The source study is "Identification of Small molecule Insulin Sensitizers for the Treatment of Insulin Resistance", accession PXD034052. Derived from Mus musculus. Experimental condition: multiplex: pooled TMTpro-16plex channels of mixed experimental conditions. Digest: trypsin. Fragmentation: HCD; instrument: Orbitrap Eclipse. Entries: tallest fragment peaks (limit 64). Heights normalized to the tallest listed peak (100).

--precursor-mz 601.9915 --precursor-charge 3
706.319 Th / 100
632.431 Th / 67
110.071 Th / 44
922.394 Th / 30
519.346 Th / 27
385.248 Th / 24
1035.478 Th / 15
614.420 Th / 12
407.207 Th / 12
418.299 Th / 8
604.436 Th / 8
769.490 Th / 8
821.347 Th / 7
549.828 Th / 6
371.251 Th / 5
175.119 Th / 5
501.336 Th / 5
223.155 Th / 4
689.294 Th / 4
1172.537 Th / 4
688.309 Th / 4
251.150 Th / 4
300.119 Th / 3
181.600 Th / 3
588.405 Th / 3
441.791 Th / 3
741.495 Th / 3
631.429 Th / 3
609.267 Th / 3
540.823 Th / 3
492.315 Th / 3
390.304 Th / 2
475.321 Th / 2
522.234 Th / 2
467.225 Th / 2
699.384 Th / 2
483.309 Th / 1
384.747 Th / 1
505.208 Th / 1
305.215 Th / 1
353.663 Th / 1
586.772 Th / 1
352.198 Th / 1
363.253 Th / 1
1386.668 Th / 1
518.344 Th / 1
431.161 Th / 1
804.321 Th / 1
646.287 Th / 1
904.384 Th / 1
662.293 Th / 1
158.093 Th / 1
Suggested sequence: [+304.2071]-ITLHITDPSDMTR
Probability correct: 99%
Other candidates: none
Modifications: a TMTpro tag on the N-terminus
Precursor error: +0.3 ppm
Intensity explained: 95%
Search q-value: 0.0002
Species: Mus musculus
Residues the ladder does not order: M11-T12
Ions assigned:
110.071 imm(H)
158.093 y1-NH3
175.119 y1
223.155 LH-CO internal
251.150 LH internal
300.119 DPS internal
305.215 whole tag
352.198 TLH internal
353.663 y6 2+
385.248 b4 2+
390.304 a1
407.207 y3
418.299 b1
431.161 PSDM internal
441.791 b5 2+
467.225 HITD internal
483.309 b6-H2O 2+
492.315 b6 2+
501.336 b2-H2O
505.208 y4-NH3
519.346 b2
522.234 y4
540.823 b7-H2O 2+
549.828 b7 2+
586.772 y10 2+
604.436 a3
609.267 y5
614.420 b3-H2O
632.431 b3
688.309 y6-H2O
689.294 y6-NH3
699.384 b10 2+
706.319 y6
741.495 a4
769.490 b4
804.321 y7-NH3
821.347 y7
904.384 y8-H2O
922.394 y8
1035.478 y9
1172.537 y10
1386.668 y12